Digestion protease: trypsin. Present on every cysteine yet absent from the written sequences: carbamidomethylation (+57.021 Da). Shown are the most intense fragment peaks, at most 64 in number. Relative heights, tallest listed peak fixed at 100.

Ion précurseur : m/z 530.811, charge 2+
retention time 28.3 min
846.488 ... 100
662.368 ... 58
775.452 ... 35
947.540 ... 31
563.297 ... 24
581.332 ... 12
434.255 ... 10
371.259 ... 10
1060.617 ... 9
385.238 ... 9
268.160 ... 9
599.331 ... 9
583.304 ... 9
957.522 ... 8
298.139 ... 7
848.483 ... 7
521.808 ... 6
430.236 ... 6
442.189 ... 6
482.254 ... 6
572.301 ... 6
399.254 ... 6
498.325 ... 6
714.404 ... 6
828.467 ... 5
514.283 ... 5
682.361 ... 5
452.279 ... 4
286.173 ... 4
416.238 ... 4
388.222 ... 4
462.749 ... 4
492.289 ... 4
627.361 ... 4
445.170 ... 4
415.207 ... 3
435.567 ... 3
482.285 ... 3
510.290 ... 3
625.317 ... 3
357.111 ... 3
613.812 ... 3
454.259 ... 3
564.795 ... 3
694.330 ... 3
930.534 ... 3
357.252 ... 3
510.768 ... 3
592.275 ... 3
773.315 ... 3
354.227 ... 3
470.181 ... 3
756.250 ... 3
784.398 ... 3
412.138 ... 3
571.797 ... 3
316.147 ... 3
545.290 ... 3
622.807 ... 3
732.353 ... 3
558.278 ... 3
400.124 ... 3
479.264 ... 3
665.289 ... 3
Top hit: LATIVERMK, 75% / LTAIVERMK, 20%
Two adjacent residues could be the other way round.
Assignments, assuming the first:
- y3, 434.255
- y4, 563.297
- y5, 662.368
- y6, 775.452
- y6^2+, 388.222
- y8, 947.540
- b3, 286.173
- b4, 399.254
- b5, 498.325
- b6, 627.361
- y4-H2O, 545.290
- y7-NH3^2+, 430.236
- p-H2O^2+, 521.808
- p, 1060.617